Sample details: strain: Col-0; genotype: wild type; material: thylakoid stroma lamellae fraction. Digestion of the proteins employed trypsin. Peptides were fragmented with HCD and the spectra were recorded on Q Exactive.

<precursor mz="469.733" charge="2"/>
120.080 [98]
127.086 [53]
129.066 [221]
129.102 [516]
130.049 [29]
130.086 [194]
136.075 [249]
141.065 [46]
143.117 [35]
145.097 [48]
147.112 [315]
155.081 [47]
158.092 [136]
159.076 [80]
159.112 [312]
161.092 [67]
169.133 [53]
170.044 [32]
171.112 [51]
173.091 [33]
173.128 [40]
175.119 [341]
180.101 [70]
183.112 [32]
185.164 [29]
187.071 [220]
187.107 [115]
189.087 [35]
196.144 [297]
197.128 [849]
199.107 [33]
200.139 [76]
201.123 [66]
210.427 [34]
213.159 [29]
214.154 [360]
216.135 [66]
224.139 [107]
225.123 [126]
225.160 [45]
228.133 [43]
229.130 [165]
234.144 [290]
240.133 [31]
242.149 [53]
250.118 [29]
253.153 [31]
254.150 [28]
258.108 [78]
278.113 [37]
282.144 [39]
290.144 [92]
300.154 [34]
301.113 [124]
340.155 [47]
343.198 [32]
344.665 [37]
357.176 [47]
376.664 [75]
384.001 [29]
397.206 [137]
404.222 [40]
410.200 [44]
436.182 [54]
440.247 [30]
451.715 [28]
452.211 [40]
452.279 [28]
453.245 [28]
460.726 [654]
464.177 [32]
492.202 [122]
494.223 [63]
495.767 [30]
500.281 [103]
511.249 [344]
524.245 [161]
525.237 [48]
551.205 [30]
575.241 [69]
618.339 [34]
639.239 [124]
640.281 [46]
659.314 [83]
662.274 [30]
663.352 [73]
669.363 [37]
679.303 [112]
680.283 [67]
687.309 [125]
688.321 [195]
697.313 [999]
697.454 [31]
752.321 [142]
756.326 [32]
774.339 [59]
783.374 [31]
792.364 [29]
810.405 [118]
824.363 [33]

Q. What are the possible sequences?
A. QIGENYSK (prob. 99%)

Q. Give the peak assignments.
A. 129.102: y1-H2O+, 130.086: y1-NH3+, 136.075: imm. Y, 143.117: internal IG-CO, 147.112: y1+, 159.076: internal GE-CO, 171.112: internal IG, 187.071: internal GE, 214.154: a2+, 216.135: y2-H2O+, 224.139: b2-H2O+, 225.123: b2-NH3+, 234.144: y2+, 242.149: b2+, 250.118: internal NY-CO, 278.113: internal NY, 282.144: b3-NH3+, 300.154: internal IGE, 301.113: internal GEN, 340.155: y6-H2O++, 397.206: y3+, 410.200: b4-H2O+, 460.726: parent-H2O++, 464.177: internal GENY, 494.223: y4-NH3+, 511.249: y4+, 524.245: b5-H2O+, 679.303: y6-H2O+, 680.283: y6-NH3+, 687.309: b6-H2O+, 697.313: y6+, 774.339: b7-H2O+

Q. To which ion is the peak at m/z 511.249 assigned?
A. The m/z 511.249 peak is y4+, meaning the last 4 residues (NYSK), charge 1+.

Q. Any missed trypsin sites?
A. It has none.

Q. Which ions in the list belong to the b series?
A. b2.

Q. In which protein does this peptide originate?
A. Uncharacterized oxidoreductase At1g06690, chloroplastic (At1g06690, Q94A68), residues 305 to 312; it is shared, with other genes numbering 2.